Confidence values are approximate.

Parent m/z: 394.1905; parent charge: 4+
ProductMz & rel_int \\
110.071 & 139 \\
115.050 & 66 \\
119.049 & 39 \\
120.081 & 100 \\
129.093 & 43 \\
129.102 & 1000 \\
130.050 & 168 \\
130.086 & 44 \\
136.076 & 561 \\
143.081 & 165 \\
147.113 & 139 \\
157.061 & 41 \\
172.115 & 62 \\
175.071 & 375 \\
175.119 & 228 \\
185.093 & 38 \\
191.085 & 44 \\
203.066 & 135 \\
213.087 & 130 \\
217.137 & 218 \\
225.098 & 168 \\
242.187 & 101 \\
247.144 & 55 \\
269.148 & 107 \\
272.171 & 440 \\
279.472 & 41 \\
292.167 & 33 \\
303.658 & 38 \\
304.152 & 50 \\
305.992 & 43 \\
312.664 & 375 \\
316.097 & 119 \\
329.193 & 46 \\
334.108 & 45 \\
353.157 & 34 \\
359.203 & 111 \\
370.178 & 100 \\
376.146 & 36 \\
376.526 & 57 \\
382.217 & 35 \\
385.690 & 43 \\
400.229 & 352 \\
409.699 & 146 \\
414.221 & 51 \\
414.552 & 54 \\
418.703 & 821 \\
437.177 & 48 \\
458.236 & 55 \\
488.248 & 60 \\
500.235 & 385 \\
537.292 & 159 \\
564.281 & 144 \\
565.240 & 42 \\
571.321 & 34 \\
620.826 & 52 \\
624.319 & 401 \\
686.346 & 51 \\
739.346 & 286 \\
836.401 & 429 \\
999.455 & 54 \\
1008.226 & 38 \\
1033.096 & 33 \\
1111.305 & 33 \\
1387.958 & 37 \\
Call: DSMLKYPDSHQPR (99%)
Elemental formula: C67H104N20O22S
Calculated monoisotopic mass: 1572.7355 Da
From protein: HCLS1-associated protein X-1 (HAX1, O00165)
Species: Homo sapiens
Neutral mass: 1572.733 Da
Order not fixed by the main ion series: D1-S2
Fragment annotation:
* 418.703 = y7^2
* 136.076 = imm Y
* 272.171 = y2
* 836.401 = y7
* 624.319 = y5
* 500.235 = y8^2
* 175.071 = a2
* 312.664 = y5^2
* 400.229 = y3
* 739.346 = y6
* 175.119 = y1
* 225.098 = internal SH
* 537.292 = y4
* 564.281 = y9^2
* 110.071 = imm H
* 203.066 = b2
* 213.087 = internal PD
* 316.097 = b3-H2O
* 269.148 = y4^2
* 242.187 = internal LK
* 370.178 = y6^2
* 376.526 = y9^3
* 999.455 = y8
* 414.552 = y10^3 13C
* 620.826 = y10^2
* 686.346 = y11^2
* 414.221 = y10^3
* 304.152 = y5-NH3^2
* 437.177 = internal PDSH
* 334.108 = b3
* 565.240 = internal PDSHQ
* 279.472 = y7^3
* 303.658 = y5-H2O^2
* 185.093 = internal PD-CO
* 382.217 = y3-H2O
* 353.157 = internal SHQ
* 292.167 = internal KY

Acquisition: The biological source of the sample is Homo sapiens. Proteins were subjected to digestion with trypsin. Which fragmentation method? HCD.